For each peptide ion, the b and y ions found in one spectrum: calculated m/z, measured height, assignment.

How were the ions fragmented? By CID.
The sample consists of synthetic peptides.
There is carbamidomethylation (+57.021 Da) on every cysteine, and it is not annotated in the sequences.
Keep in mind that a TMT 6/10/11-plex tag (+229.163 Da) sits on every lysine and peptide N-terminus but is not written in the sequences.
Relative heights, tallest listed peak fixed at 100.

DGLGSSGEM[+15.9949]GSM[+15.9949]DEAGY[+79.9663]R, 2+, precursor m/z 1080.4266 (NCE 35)
345.197 100 b1
402.219 10 b2
418.149 5 y2
475.170 13 y3
515.303 28 b3
546.207 47 y4
572.324 25 b4
659.356 22 b5
675.250 87 y5
746.388 22 b6
751.252 2 y13^2
790.277 21 y6
803.410 12 b7
823.279 4 y15^2
879.821 7 y16^2
908.332 5 y17^2
932.452 70 b8
937.312 16 y7
1024.344 21 y8
1081.366 1 y9
1136.509 14 b10
1223.541 9 b11
1228.401 27 y10
1357.444 15 y11
1370.577 6 b12
1414.465 18 y12
1485.604 92 b13
1501.497 16 y13
1588.529 8 y14
1614.646 17 b14
1645.551 16 y15
1685.683 12 b15
1742.705 3 b16
1758.635 5 y16
1815.656 65 y17
1985.734 4 b17

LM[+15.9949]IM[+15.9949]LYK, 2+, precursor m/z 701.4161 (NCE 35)
343.254 33 b1
376.276 100 y1
400.233 3 y4^2
490.290 24 b2
530.293 15 y6^2
539.339 36 y2
603.374 32 b3
652.423 35 y3
750.409 16 b4
799.459 34 y4
863.493 9 b5
912.543 25 y5
1026.557 36 b6
1059.578 26 y6

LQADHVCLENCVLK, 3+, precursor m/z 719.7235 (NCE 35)
343.254 7 b1
374.733 9 y4^2
376.276 71 y1
397.722 47 b5^2
431.755 2 y5^2
447.256 22 b6^2
471.313 5 b2
489.360 100 y2
527.271 73 b7^2
542.350 2 b3
583.813 33 b8^2
588.428 47 y3
632.833 7 y8^2
648.334 84 b9^2
657.377 27 b4
682.367 18 y9^2
705.356 95 b10^2
748.459 36 y4
750.897 9 y10^2
785.371 67 b11^2
794.436 31 b5
808.410 4 y11^2
834.905 55 b12^2
843.929 5 y12^2
862.502 49 y5
891.447 49 b13^2
893.504 27 b6
907.958 7 y13^2
991.544 27 y6
1053.535 4 b7
1104.628 9 y7
1166.619 2 b8
1264.659 13 y8
1295.661 4 b9

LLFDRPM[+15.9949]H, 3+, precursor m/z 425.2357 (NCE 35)
156.077 17 y1
278.637 13 y4^2
343.254 3 b1
400.165 3 y3
409.684 33 y6^2
437.771 17 b5^2
456.338 13 b2
486.297 3 b6^2
559.815 100 b7^2
718.434 13 b4

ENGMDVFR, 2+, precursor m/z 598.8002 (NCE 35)
175.119 5 y1
322.187 2 y2
359.213 6 b1
421.256 74 y3
473.256 4 b2
530.277 3 b3
536.283 1 y4
661.318 5 b4
724.345 4 y6
776.345 100 b5
838.388 8 y7
875.413 21 b6
1022.481 13 b7

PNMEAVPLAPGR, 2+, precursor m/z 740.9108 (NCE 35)
329.193 16 y3
400.230 7 y4
441.266 11 b2
513.314 4 y5
572.306 12 b3
577.803 1 y11^2
610.367 68 y6
701.349 39 b4
709.436 29 y7
772.386 51 b5
780.473 40 y8
871.455 100 b6
909.515 20 y9
968.507 5 b7
1040.556 13 y10
1081.591 16 b8
1152.628 32 b9
1154.599 8 y11
1306.703 8 b11

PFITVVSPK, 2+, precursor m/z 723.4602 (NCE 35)
376.276 30 y1
473.328 100 y2
474.291 63 b2
560.361 63 y3
587.375 60 b3
659.429 66 y4
688.423 43 b4
758.497 27 y5
787.492 56 b5
859.545 71 y6
886.560 63 b6
972.629 28 y7
973.592 61 b7
1119.698 5 y8

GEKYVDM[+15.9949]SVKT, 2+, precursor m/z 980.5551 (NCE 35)
477.323 10 y2
575.829 7 b6^2
663.424 3 y4
772.942 7 y9^2
773.492 10 b3
810.459 37 y5
921.026 40 b10^2
925.486 7 y6
936.555 7 b4
1035.624 10 b5
1150.651 100 b6
1187.618 3 y8
1483.787 7 b9

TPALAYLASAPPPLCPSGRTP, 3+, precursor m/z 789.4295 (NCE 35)
259.140 2 y5^2
430.241 1 y4
492.750 1 y9^2
499.308 1 b3
517.273 3 y5
541.277 3 y10^2
589.803 100 y11^2
612.392 2 b4
614.326 5 y6
625.322 4 y12^2
683.429 12 b5
704.356 1 y14^2
760.898 18 y15^2
774.356 10 y7
846.492 17 b6
959.576 2 b7
984.493 2 y9
1030.613 2 b8
1075.585 6 b19^2
1081.546 3 y10
1117.646 1 b9
1126.109 2 b20^2
1178.599 49 y11
1188.683 23 b10